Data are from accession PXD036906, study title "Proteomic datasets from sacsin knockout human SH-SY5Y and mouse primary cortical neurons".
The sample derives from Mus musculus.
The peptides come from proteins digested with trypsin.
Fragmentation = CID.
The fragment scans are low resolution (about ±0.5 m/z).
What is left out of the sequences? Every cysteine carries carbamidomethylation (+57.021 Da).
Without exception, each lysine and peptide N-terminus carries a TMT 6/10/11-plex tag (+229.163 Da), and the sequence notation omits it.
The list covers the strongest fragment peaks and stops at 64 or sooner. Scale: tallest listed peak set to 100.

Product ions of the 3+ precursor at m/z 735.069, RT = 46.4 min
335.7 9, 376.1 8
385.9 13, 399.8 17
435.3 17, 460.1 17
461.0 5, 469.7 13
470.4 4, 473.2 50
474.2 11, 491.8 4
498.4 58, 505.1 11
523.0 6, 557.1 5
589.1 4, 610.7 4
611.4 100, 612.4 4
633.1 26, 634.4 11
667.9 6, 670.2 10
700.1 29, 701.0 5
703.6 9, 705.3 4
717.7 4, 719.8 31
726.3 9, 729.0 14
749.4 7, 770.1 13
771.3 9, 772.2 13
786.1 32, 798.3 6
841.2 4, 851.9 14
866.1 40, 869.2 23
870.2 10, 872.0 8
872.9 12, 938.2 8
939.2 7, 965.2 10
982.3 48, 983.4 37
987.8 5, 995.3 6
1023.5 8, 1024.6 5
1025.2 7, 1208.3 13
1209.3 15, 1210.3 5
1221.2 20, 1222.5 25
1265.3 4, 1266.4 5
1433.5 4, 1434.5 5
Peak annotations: 376.1 (y1 +K), 473.2 (y2 +P), 633.1 (y3 +C), 770.1 (y4 +H), 841.2 (y5 +A), 938.2 (y6 +P), 469.7 (y6^2+), 995.3 (y7 +G), 498.4 (y7^2+), 1221.2 (y9 +PE), 611.4 (y9^2+), 667.9 (y10^2+ +L), 703.6 (y11^2+ +A), 872.9 (y14^2+ +PLQ), 460.1 (b2 +TE), 557.1 (b3 +P), 670.2 (b4 +L), 335.7 (b4^2+), 798.3 (b5 +Q), 869.2 (b6 +A), 435.3 (b6^2+), 982.3 (b7 +L), 1208.3 (b9 +PE), 1265.3 (b10 +G), 1433.5 (b12 +PA), 786.1 (b13^2+ +H), 866.1 (b14^2+ +C), 965.2 (b7-NH3), 729.0 (precursor-H2O^3+), 461.0 (b2 13C), 474.2 (y2 13C), 870.2 (b6 13C), 983.4 (b7 13C)
Candidate sequences:
1. TEPLQALPEGPAHCPK 0.99
Modified residues: only the fixed ones
Backbone bonds with an ion: 13 of 15
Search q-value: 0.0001
Measured neutral mass: 2202.185 Da
Residues whose order the peaks leave open: T1-E2, P8-E9